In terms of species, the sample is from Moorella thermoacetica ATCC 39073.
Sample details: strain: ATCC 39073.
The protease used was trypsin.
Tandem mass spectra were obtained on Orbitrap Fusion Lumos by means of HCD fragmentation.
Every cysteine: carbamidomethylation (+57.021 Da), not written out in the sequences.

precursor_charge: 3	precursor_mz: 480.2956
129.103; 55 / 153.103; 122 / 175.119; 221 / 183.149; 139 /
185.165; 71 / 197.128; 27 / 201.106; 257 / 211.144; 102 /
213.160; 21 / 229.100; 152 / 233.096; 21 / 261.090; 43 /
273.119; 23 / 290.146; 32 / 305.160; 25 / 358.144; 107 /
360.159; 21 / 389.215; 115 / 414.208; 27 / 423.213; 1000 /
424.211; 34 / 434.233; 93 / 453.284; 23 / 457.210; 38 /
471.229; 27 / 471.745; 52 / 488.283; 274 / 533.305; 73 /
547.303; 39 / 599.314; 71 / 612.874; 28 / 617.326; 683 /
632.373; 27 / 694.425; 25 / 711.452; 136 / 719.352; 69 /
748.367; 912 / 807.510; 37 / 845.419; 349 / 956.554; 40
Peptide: AGIIKPGGIVVTASR (0.90)
Formula: C64H115N19O18
Monoisotopic mass: 1437.8667 Da
Matched intensity: 9%
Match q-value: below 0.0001
Matched peaks:
y1 +R	175.119
y4 +TAS	434.233
y5 +V	533.305
y6 +V	632.373
y10	956.554
b8	694.425
b9 +I	807.510
Another precursor seems to contribute: LPMEVVDR (2+), giving b2 211.144, y2 290.146, y3 389.215, b4 471.229, y4 488.283, y5 617.326, y6 748.367, y7 845.419